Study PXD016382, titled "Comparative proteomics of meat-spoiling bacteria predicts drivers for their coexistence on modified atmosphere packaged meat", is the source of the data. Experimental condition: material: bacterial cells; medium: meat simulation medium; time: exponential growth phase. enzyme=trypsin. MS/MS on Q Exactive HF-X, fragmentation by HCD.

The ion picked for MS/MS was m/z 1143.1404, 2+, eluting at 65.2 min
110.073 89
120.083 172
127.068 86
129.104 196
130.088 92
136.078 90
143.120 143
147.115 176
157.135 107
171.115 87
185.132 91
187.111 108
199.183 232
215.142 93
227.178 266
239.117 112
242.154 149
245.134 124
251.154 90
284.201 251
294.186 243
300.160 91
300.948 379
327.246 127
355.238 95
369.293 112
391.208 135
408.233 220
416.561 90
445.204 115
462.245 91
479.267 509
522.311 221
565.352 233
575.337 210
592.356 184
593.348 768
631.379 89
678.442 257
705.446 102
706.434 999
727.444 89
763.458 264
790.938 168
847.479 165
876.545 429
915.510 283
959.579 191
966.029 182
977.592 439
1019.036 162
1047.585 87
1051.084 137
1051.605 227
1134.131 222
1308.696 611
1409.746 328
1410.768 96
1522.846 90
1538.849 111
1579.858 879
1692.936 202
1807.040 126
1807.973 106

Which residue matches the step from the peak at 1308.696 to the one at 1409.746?
Gap 101.050: threonine (T), residue mass 101.048.

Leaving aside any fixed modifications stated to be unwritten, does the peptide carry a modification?
No, none.

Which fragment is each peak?
147.115 → y1 +K
294.186 → y2 +F
408.233 → y3 +N
479.267 → y4 +A
592.356 → y5 +I
705.446 → y6 +L
1308.696 → y11
1409.746 → y12 +T
1522.846 → y13 +L
1579.858 → y14 +G
1692.936 → y15 +I
915.510 → y16(2+) +H
966.029 → y17(2+) +T
1051.084 → y19(2+) +GI
185.132 → b2 +AI
242.154 → b3 +G
355.238 → b4 +I
593.348 → b6 +TH
706.434 → b7 +I
763.458 → b8 +G
876.545 → b9 +L
977.592 → b10 +T
790.938 → b15(2+)
847.479 → b16(2+) +L
1807.040 → b17 +I
129.104 → y1-H2O
130.088 → y1-NH3
391.208 → y3-NH3
462.245 → y4-NH3
575.337 → b6-H2O
959.579 → b10-H2O
157.135 → a2
327.246 → a4
565.352 → a6
678.442 → a7
1134.131 → parent-H2O(2+)
143.120 → int(IG-CO)
171.115 → int(IG)
199.183 → int(LI-CO)
215.142 → int(IT)
227.178 → int(LI)
239.117 → int(TH)
245.134 → int(PF)
251.154 → int(HI)
284.201 → int(IGI)
110.073 → imm H
120.083 → imm F

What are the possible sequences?
AIGITHIGLTPFTEELIANFK (0.90)

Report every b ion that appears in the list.
b2, b3, b4, b6, b7, b8, b9, b10, b15, b16 and b17.

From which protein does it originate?
DegV family protein (RAK27_05585, A0AAW9JX98, Carnobacterium maltaromaticum), residues 227 to 247.

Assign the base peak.
m/z: 706.434 | Ion: b7 | Description: the first 7 residues (AIGITHI), charge 1+